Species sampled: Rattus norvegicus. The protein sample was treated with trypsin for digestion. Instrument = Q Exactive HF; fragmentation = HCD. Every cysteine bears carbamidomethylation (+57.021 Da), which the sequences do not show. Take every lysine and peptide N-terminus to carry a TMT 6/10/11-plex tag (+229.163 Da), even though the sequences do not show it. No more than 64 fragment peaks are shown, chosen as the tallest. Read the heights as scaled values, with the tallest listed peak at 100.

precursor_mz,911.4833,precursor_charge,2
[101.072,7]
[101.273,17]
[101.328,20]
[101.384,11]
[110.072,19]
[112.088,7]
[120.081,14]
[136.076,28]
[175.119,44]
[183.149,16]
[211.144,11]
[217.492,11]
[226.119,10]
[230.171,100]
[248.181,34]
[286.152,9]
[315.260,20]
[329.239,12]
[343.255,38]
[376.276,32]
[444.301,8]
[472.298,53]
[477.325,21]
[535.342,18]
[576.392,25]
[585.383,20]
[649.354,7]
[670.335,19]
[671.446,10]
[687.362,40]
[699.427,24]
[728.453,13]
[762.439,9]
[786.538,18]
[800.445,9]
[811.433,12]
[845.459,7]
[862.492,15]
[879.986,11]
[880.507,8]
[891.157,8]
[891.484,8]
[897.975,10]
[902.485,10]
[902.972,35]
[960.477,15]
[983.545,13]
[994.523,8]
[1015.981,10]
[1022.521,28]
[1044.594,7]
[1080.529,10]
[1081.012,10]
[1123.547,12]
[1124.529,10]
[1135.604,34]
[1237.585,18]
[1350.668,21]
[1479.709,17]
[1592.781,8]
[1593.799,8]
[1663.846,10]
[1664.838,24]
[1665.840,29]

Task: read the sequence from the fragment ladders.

Precursor neutral mass is 1820.952 Da (m/z 911.4833, charge state 2+).

y series, read from the C-terminus, starting from water plus a proton (19.018):
y1 175.119: +156.101 = R
y? 687.362: +512.243 = a gap that this step does not resolve
y? 800.445: +113.083 = L/I
y? 960.477: +160.032 = C(+57.02)
y? 1123.547: +163.070 = Y
y? 1237.585: +114.038 = N
y? 1350.668: +113.083 = L/I
y? 1479.709: +129.041 = E
Between the last y ion and the whole peptide (MH+): 342.25 = L/I with the terminal +229.16

For the b series, read from the N-terminus and start from a proton (1.007):
b1 343.255: +342.248 = L/I with the terminal +229.16
b2 472.298: +129.043 = E
b3 585.383: +113.085 = L/I
b4 699.427: +114.044 = N
b5 862.492: +163.065 = Y
b6 1022.521: +160.029 = C(+57.02)
b7 1135.604: +113.083 = L/I

That gives LELNYCL[512.243]R; these steps do not settle the rest. L is written for L/I.

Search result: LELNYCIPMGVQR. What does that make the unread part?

- PMGVQ: calculated 512.242, observed 512.243
Whole peptide: calculated 1820.948 Da, measured 1820.952.

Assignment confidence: secure
Annotation: cleaved tag = 230.17, b2 = 472.30, y1 = 175.12, y6 = 687.36, b1 = 343.26, precursor-17^2 = 902.97, b7 = 1135.60, b6 = 1022.52, immonium Y = 136.08, b4 = 699.43, y11 = 1350.67, b3 = 585.38, a1 = 315.26, y6-17 = 670.34, y10 = 1237.59, y12 = 1479.71, internal IP-28 = 183.15, b5 = 862.49, y8 = 960.48, y9 = 1123.55, internal IP = 211.14, precursor-18^2 = 902.49, y7 = 800.45, y2-17 = 286.15, a2 = 444.30, a6 = 994.52, immonium Q = 101.07, immonium R-17 = 112.09, b5-17 = 845.46